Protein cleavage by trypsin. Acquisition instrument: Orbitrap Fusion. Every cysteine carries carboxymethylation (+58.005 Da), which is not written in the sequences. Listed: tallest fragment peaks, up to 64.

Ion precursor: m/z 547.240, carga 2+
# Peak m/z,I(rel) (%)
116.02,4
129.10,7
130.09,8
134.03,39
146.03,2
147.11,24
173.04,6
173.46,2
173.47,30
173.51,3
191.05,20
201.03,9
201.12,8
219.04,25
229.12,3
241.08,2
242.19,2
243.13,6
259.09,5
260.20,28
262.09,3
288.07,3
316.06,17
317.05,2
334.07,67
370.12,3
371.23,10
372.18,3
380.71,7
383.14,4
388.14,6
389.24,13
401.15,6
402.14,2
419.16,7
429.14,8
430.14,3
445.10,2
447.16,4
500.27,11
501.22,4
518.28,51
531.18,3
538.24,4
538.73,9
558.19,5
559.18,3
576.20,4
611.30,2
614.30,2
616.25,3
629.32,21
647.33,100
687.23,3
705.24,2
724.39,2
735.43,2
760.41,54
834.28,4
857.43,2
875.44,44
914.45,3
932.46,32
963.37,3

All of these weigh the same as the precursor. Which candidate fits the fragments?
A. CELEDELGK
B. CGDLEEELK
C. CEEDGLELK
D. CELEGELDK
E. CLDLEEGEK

It is B, CGDLEEELK. Series b and y, matched ions: 2 for A, 15 for B, 6 for C, 2 for D and 2 for E.

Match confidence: 0.99
Fragment matches: y1-H2O = 129.10; y1-NH3 = 130.09; a1 = 134.03; y1 = 147.11; a2 = 191.05; b2-H2O = 201.03; internal DL-CO = 201.12; b2 = 219.04; internal DL = 229.12; internal EE-H2O = 241.08; y2-H2O = 242.19; internal LE = 243.13; internal EE = 259.09; y2 = 260.20; b3-H2O = 316.06; b3 = 334.07; internal EEE-H2O = 370.12; y3-H2O = 371.23; internal LEE = 372.18; y6++ = 380.71; internal EEE = 388.14; y3 = 389.24; a4 = 419.16; b4-H2O = 429.14; b4 = 447.16; y4-H2O = 500.27; internal LEEE = 501.22; y4 = 518.28; precursor-H2O++ = 538.24; precursor-NH3++ = 538.73; b5-H2O = 558.19; b5 = 576.20; y5-H2O = 629.32; y5 = 647.33; b6-H2O = 687.23; b6 = 705.24; y6 = 760.41; b7 = 834.28; y7-H2O = 857.43; y7 = 875.44; y8-H2O = 914.45; y8 = 932.46